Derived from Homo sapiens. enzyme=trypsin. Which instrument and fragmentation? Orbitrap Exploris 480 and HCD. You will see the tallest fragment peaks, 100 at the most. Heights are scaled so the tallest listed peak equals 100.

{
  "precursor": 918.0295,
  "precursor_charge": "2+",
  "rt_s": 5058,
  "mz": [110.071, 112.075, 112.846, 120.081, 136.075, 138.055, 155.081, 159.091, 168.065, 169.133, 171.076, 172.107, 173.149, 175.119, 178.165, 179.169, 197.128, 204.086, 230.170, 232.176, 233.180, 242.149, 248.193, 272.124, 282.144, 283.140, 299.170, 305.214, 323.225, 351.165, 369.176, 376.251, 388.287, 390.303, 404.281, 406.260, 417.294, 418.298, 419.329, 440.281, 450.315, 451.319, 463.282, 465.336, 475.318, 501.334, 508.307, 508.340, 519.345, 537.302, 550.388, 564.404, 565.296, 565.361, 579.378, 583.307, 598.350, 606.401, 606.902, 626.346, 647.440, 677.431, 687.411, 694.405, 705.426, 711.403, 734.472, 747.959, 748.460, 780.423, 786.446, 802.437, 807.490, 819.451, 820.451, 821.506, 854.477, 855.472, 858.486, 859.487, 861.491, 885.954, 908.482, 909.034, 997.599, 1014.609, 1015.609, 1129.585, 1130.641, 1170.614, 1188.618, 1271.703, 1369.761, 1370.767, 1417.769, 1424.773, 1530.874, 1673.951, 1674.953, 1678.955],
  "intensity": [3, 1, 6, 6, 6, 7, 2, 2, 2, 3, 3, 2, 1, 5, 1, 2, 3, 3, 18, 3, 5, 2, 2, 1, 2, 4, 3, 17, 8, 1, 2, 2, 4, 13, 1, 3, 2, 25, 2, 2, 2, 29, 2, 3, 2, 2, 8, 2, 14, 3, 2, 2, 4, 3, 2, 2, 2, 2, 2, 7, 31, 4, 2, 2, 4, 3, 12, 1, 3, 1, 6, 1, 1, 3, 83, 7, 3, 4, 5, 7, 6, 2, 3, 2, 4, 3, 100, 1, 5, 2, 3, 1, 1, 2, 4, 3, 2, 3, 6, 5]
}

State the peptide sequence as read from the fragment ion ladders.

Precursor record: m/z 918.0295 | charge 2+ | neutral mass 1834.044 Da.

y ladder, starting at 19.018 for water plus a proton, read from the C-terminus:
y1 451.319: +432.301 = K(+304.21)
y2 550.388: +99.069 = V
y3 647.440: +97.052 = P
y4 734.472: +87.032 = S
y5 821.506: +87.034 = S
y7 1015.609: +194.103 = tentatively P + P
y8 1130.641: +115.032 = D
y10 1417.769: +287.128 = a gap that fits M + R, or T + W (order open)
Last y ion to whole peptide (MH+): 417.28 = L/I with the terminal +304.21

b series from the N-terminal end, starting value H+ (1.007):
b1 418.298: +417.291 = L/I with the terminal +304.21
b2 519.345: +101.047 = T
b3 705.426: +186.081 = W
b4 820.451: +115.025 = D
b ion 1188.618: +368.167 = unidentified residues
From the last b ion up to MH+ less water: 628.42 = unidentified residues

Reading, N- to C-terminus: [+304.2071]-LTWD{194.103}SSPVK[+304.2071] (unresolved stretches are given as masses). Any L could be I.

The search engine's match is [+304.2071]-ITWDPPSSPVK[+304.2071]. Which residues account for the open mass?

194.103: PP, 194.106 by calculation
Its calculated mass is 1834.049 Da, and the precursor gives 1834.044.

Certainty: very strong, 99%
Annotated peaks:
  159.091 immonium W
  169.133 internal PV-CO
  197.128 internal PV
  272.124 internal PSS
  282.144 internal PPS
  305.214 intact tag
  369.176 internal PPSS
  390.303 a1
  418.298 b1
  451.319 y1
  501.334 b2-H2O
  508.307 y7++
  519.345 b2
  550.388 y2
  565.296 internal PPSSPV
  647.440 y3
  677.431 a3
  687.411 b3-H2O
  705.426 b3
  734.472 y4
  802.437 b4-H2O
  820.451 b4
  821.506 y5
  997.599 y7-H2O
  1015.609 y7
  1130.641 y8
  1170.614 b8-H2O
  1188.618 b8
  1417.769 y10